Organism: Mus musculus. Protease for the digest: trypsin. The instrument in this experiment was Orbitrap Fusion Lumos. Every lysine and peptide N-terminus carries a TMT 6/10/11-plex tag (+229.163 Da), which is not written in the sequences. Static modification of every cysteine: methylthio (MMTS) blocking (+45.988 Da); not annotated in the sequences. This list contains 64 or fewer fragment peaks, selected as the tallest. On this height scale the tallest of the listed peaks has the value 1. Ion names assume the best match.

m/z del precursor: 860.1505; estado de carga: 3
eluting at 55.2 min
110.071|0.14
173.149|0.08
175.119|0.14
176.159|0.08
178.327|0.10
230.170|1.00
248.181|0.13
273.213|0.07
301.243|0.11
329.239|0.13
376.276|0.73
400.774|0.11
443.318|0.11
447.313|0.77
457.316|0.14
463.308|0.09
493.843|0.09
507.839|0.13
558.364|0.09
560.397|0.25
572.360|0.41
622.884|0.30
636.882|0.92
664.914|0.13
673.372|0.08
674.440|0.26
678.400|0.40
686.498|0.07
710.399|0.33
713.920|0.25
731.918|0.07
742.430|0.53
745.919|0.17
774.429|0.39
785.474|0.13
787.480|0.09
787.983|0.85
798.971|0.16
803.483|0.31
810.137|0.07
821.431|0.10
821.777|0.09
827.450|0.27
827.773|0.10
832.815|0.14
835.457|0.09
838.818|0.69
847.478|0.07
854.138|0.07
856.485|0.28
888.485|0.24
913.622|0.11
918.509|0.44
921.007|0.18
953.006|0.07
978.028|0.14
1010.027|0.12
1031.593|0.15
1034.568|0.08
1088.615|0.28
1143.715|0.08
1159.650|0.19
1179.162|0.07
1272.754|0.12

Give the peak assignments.
376.276,y1 +K
447.313,y2 +A
560.397,y3 +I
674.440,y4 +N
803.483,y5 +E
918.509,y6 +D
1031.593,y7 +L
1088.615,y8 +G
1159.650,y9 +A
329.239,b1 +V
686.498,b2 +K
400.774,b3^2+ +N
913.622,b4 +L
457.316,b4^2+
507.839,b5^2+ +T
1143.715,b6 +E
572.360,b6^2+
1272.754,b7 +E
636.882,b7^2+
710.399,b8^2+ +M(+15.99)
745.919,b9^2+ +A
774.429,b10^2+ +G
888.485,b12^2+ +LD
953.006,b13^2+ +E
1010.027,b14^2+ +N
785.474,y5-H2O
301.243,a1
838.818,parent-CH4SO^3+
230.170,tag ion

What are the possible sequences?
VKNLTEEM(+15.99)AGLDENIAK (99%)

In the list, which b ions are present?
b1, b2, b3, b4, b5, b6, b7, b8, b9, b10, b12, b13 and b14.